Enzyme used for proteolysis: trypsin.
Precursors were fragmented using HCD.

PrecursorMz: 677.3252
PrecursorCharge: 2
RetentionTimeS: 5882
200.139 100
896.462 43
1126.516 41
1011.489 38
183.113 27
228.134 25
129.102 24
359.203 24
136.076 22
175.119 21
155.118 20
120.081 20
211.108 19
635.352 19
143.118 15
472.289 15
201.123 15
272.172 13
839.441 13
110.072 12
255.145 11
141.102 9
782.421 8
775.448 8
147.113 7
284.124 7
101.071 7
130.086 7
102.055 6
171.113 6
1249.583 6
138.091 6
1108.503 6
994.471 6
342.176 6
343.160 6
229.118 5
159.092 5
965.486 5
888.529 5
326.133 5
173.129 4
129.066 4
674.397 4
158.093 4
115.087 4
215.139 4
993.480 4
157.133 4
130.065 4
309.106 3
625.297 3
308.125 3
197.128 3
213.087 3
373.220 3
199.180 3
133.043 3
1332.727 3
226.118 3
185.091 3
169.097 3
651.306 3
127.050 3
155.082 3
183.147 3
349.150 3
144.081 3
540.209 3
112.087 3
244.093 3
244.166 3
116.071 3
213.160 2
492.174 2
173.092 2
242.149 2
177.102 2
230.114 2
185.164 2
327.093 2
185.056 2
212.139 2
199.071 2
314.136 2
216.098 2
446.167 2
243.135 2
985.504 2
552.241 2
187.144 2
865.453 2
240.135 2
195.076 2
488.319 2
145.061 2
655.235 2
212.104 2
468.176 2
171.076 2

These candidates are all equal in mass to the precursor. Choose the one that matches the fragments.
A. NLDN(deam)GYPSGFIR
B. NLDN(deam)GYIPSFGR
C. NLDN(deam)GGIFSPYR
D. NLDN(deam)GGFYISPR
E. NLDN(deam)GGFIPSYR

It's D: NLDN(deam)GGFYISPR.

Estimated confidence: very high, 99%
Assigned peaks:
175.12	y1+
272.17	y2+
359.20	y3+
472.29	y4+
635.35	y5+
782.42	y6+
839.44	y7+
896.46	y8+
1011.49	y9+
1126.52	y10+
228.13	b2+
343.16	b3+
158.09	y1-NH3+
255.15	y2-NH3+
342.18	y3-NH3+
993.48	y9-H2O+
994.47	y9-NH3+
1108.50	y10-H2O+
211.11	b2-NH3+
326.13	b3-NH3+
200.14	a2+
173.13	int(IS-CO)
183.11	int(IS-H2O)
185.09	int(SP)
201.12	int(IS)
229.12	int(LD)
112.09	R-NH3 immonium
120.08	F immonium
136.08	Y immonium